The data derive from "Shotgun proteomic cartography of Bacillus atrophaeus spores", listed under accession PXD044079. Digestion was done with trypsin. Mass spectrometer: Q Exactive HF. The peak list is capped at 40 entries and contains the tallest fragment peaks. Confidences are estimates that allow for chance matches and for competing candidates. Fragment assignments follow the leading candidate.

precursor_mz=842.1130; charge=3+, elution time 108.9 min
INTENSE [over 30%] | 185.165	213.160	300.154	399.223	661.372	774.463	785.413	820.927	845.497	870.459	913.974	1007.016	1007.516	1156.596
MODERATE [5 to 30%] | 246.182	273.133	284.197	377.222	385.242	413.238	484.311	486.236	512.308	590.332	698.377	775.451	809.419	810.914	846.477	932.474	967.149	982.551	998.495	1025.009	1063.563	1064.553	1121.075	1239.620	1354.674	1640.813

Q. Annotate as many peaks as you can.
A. 246.18 [y(2)+] | 377.22 [y(3)+] | 590.33 [y(5)+] | 661.37 [y(6)+] | 774.46 [y(7)+] | 845.50 [y(8)+] | 982.55 [y(9)+] | 1354.67 [y(12)+] | 820.93 [y(15)++] | 870.46 [y(16)++] | 913.97 [y(17)++] | 1007.02 [y(18)++] | 1063.56 [y(19)++] | 1121.08 [y(20)++] | 1156.60 [y(21)++] | 213.16 [b(2)+] | 284.20 [b(3)+] | 399.22 [b(4)+] | 512.31 [b(5)+] | 698.38 [b(6)+] | 785.41 [b(7)+] | 932.47 [b(17)++] | 1025.01 [b(19)++] | 998.50 [y(18)-NH3++] | 185.17 [a(2)+] | 484.31 [a(5)+] | 300.15 [internal LAD] | 413.24 [internal LADL] | 486.24 [internal ADLW] | 1007.52 [y(18)++ isotope]

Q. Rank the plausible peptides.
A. VLADLWSVASKDEQHAIANVMVK
Conf.: 99%
Lower-ranked matches: n/a

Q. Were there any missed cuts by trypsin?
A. 1: after K11.